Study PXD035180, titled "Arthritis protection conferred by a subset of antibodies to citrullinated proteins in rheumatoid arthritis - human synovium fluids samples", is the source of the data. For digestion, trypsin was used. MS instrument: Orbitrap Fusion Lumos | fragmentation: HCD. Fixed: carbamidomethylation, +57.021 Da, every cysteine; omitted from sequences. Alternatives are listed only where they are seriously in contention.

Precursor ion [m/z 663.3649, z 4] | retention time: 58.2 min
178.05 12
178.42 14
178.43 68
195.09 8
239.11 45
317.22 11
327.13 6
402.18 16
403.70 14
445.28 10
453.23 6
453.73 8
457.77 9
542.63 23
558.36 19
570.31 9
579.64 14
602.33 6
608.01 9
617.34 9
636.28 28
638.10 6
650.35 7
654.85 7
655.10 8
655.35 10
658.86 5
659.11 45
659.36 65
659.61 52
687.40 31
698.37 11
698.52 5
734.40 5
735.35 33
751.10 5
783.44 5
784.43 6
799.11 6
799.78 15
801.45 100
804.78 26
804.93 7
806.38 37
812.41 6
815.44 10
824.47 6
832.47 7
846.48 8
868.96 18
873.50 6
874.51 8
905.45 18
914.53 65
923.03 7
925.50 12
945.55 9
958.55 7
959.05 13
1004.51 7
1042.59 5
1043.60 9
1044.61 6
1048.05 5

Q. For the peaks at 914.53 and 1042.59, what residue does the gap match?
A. gap=128.06; residue=glutamine (Q); residue mass=128.06

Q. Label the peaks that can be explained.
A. y3 317.22; y4 445.28; y5 558.36; y6 687.40; y7 801.45; y8 914.53; y8²⁺ 457.77; y9 1042.59; y16²⁺ 873.50; y17²⁺ 923.03; y18²⁺ 958.55; y20²⁺ 1043.60; y22³⁺ 804.78; y23⁴⁺ 638.10; b2 239.11; b3 402.18; b5 636.28; b6 735.35; b7 806.38; b7²⁺ 403.70; b8 905.45; b8²⁺ 453.23; b9 1004.51; b15²⁺ 804.93; b16²⁺ 868.96; b16³⁺ 579.64; b17²⁺ 925.50; b17³⁺ 617.34; b18³⁺ 655.35; b19³⁺ 698.37; y7-NH3 784.43; precursor-H2O⁴⁺ 658.86; precursor-NH3⁴⁺ 659.11; int(YY) 327.13; precursor-NH3⁴⁺ iso1 659.36; precursor-NH3⁴⁺ iso2 659.61; y18²⁺ iso1 959.05

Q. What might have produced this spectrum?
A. THYYAVAVVKKGGSFQLNELQGLK, 99%